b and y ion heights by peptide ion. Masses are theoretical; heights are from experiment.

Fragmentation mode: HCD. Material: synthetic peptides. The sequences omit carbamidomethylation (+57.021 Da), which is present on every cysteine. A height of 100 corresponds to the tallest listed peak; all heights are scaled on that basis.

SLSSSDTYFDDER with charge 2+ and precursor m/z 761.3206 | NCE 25
```text
175.12 / 4 "y1";
201.12 / 76 "b2";
288.16 / 30 "b3";
304.16 / 24 "y2";
375.19 / 4 "b4";
419.19 / 12 "y3";
462.22 / 4 "b5";
534.22 / 27 "y4";
574.23 / 6 "y9++";
577.25 / 8 "b6";
617.75 / 5 "y10++";
661.26 / 49 "y11++";
678.29 / 10 "b7";
681.28 / 65 "y5";
717.80 / 3 "y12++";
841.36 / 6 "b8";
844.35 / 58 "y6";
945.39 / 47 "y7";
988.43 / 2 "b9";
1060.42 / 51 "y8";
1147.45 / 57 "y9";
1218.48 / 1 "b11";
1234.49 / 53 "y10";
1321.52 / 100 "y11"
```

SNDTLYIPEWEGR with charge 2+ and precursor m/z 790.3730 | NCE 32
```text
175.12 / 4 "y1";
202.08 / 12 "b2";
232.14 / 11 "y2";
317.11 / 13 "b3";
361.18 / 3 "y3";
387.18 / 1 "y6++";
418.16 / 13 "b4";
531.24 / 7 "b5";
547.26 / 13 "y4";
676.30 / 6 "y5";
694.30 / 4 "b6";
773.36 / 100 "y6";
807.39 / 1 "b7";
886.44 / 27 "y7";
1033.48 / 1 "b9";
1049.51 / 40 "y8";
1162.59 / 11 "y9";
1263.64 / 4 "y10";
1378.66 / 2 "y11"
```

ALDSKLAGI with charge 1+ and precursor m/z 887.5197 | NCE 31
```text
185.13 / 21 "b2";
189.12 / 2 "y2";
260.16 / 1 "y3";
300.16 / 25 "b3";
373.24 / 2 "y4";
387.19 / 35 "b4";
501.34 / 13 "y5";
515.28 / 48 "b5";
588.37 / 19 "y6";
628.37 / 100 "b6";
699.40 / 77 "b7";
703.40 / 6 "y7";
756.43 / 18 "b8"
```

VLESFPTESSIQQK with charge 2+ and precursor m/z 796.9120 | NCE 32
```text
147.11 / 2 "y1";
213.16 / 39 "b2";
275.17 / 4 "y2";
342.20 / 9 "b3";
403.23 / 11 "y3";
429.23 / 9 "b4";
509.26 / 15 "y9++";
516.31 / 6 "y4";
576.30 / 2 "b5";
582.80 / 4 "y10++";
603.35 / 8 "y5";
673.36 / 1 "b6";
690.38 / 13 "y6";
819.42 / 7 "y7";
903.45 / 1 "b8";
920.47 / 10 "y8";
1017.52 / 100 "y9";
1077.51 / 1 "b10";
1164.59 / 11 "y10";
1251.62 / 14 "y11";
1380.66 / 8 "y12";
1493.75 / 1 "y13"
```